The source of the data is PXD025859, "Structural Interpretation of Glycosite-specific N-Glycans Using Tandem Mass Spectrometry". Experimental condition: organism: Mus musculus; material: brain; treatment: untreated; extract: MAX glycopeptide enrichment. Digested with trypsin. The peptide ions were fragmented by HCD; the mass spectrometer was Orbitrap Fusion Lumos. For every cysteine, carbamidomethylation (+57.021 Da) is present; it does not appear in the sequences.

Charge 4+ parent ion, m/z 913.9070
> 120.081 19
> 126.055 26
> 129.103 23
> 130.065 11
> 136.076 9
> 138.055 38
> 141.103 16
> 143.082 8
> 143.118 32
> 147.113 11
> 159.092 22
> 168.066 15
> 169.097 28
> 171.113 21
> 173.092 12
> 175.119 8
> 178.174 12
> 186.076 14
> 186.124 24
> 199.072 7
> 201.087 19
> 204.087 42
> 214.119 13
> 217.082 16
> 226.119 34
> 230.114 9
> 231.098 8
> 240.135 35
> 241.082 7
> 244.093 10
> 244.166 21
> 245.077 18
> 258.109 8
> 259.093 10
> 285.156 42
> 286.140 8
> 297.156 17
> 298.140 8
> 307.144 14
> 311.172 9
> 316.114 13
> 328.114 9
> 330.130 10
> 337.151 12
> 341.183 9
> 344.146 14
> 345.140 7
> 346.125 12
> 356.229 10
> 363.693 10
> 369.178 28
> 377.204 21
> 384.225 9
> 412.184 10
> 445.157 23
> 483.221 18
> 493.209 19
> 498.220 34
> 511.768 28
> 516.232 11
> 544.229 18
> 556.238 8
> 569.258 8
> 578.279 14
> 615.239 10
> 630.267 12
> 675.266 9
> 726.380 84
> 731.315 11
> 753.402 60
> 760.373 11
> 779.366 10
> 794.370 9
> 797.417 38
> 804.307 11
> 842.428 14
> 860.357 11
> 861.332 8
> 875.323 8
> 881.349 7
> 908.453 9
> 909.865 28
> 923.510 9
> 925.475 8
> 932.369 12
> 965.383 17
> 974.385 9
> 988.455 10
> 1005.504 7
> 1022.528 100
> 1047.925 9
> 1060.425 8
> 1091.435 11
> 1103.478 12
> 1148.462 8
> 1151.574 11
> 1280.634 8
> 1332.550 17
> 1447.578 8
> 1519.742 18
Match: AEDEVMEGAQGGEDAATGDSAAAPAAEEPQAPAENAPK
Estimated probability: 0.90
Formula: C148H230N42O64S
Calculated monoisotopic mass: 3651.5755 Da
Precursor error: +6.4 ppm
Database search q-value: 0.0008
Protein: Nucleosome assembly protein 1-like 5 (Nap1l5, Q9JJF0)
Location: 14-51
Fragment assignments: 129.103 y1-H2O, 147.113 y1, 173.092 a2, 201.087 b2, 214.119 int AAA, 230.114 int ATG, 240.135 int AAP, 244.093 int GGE, 244.166 y2, 258.109 int EGA, 297.156 int PQA, 298.140 int PAE, 311.172 int AAAP, 316.114 b3, 330.130 int AEE, 344.146 int DEV, 345.140 int ATGD, 363.693 y7²⁺, 369.178 int PAAE, 412.184 int PAEN, 445.157 b4, 483.221 int PAENA, 498.220 int PAAEE, 511.768 y10²⁺, 516.232 a5, 544.229 b5, 675.266 b6, 726.380 y7, 760.373 y15²⁺, 797.417 y8, 804.307 b7, 861.332 b8, 908.453 y9-NH3, 925.475 y9, 932.369 b9, 1005.504 y10-NH3, 1022.528 y10, 1060.425 b10, 1151.574 y11, 1519.742 y15